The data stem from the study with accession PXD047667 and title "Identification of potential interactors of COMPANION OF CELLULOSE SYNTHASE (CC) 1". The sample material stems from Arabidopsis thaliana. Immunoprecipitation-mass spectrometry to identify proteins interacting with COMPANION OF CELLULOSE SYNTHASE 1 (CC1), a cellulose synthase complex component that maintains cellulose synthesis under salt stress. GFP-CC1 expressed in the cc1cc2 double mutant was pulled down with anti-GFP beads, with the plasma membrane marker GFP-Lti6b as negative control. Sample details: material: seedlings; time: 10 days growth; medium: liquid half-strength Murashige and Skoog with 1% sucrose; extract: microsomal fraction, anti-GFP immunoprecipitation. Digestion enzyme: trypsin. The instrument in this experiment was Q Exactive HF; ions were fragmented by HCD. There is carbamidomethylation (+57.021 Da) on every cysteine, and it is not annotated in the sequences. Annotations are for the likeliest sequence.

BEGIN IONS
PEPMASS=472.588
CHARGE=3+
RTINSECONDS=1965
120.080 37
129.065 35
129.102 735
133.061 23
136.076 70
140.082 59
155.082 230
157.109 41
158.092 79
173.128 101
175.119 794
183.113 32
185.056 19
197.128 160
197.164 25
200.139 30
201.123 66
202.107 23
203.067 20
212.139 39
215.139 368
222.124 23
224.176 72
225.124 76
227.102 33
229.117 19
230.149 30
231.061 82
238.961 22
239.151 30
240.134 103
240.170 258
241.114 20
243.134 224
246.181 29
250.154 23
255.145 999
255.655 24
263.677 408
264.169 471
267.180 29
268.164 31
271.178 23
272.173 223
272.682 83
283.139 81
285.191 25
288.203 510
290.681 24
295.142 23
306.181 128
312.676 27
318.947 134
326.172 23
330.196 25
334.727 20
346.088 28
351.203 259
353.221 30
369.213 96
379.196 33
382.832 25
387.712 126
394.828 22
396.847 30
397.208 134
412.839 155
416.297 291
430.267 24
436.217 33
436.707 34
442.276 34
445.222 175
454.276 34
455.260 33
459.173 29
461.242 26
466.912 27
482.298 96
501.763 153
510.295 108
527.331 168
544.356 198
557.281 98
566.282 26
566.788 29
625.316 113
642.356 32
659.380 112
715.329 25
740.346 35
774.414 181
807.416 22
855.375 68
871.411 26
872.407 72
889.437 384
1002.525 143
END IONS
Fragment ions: 157.109 is y1-H2O, 158.092 is y1-NH3, 175.119 is y1, 200.139 is y3-NH3++, 201.123 is ID-CO internal, 203.067 is DD-CO internal, 215.139 is LE-CO internal, 225.124 is LE-H2O internal, 229.117 is ID internal, 231.061 is DD internal, 243.134 is LE internal, 255.655 is b4-NH3++, 264.169 is y4-NH3++, 267.180 is b2-H2O, 268.164 is b2-NH3, 271.178 is y2-NH3, 272.682 is y4++, 285.191 is b2, 288.203 is y2, 312.676 is b5-H2O++, 330.196 is y5++, 346.088 is DDD internal, 379.196 is b6++, 387.712 is y6++, 397.208 is b3-NH3, 416.297 is y3, 436.217 is y7-H2O++, 436.707 is b7++, 445.222 is y7++, 459.173 is IDDD internal, 466.912 is precursor-NH3+++, 501.763 is y8++, 510.295 is b4-NH3, 527.331 is y4-NH3, 544.356 is y4, 557.281 is y9-H2O++, 566.282 is y9++, 566.788 is y9++ isotope, 625.316 is b5-NH3, 642.356 is b5, 659.380 is y5, 740.346 is b6-NH3, 774.414 is y6, 855.375 is b7-NH3, 871.411 is y7-H2O, 872.407 is b7, 889.437 is y7, 1002.525 is y8
Likeliest peptide: [Carbamyl]-KLEIDDDQKLR
Assignment confidence: moderate, 65%
Next best: anything else - very low, 35%